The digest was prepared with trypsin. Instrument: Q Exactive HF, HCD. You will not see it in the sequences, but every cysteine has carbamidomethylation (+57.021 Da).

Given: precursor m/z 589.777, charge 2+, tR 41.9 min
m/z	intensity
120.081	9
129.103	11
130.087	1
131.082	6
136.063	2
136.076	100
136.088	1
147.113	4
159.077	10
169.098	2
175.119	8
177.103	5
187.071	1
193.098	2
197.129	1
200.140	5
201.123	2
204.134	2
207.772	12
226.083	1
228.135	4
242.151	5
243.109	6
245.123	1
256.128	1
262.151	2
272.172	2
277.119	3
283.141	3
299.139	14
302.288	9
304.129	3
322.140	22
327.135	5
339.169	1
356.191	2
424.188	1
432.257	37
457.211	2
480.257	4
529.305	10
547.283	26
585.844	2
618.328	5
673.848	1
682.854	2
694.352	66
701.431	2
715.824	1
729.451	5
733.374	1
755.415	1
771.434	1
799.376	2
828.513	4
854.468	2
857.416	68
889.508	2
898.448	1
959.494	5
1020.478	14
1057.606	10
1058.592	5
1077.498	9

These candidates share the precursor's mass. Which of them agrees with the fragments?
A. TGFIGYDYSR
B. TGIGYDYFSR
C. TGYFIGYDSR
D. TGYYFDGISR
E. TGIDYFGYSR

(D)
Matched b and y ions: 5 for A, 5 for B, 8 for C, 10 for D and 5 for E.

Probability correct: 0.99
Labelled peaks:
| m/z | ion |
|---|---|
| 120.081 | immonium F |
| 131.082 | a2 |
| 136.076 | immonium Y |
| 159.077 | b2 |
| 175.119 | y1 |
| 201.123 | IS internal |
| 245.123 | y2-NH3 |
| 262.151 | y2 |
| 299.139 | YY-CO internal |
| 304.129 | b3-H2O |
| 322.140 | b3 |
| 327.135 | YY internal |
| 339.169 | y6-NH3²⁺ |
| 432.257 | y4 |
| 547.283 | y5 |
| 694.352 | y6 |
| 857.416 | y7 |
| 1020.478 | y8 |
| 1077.498 | y9 |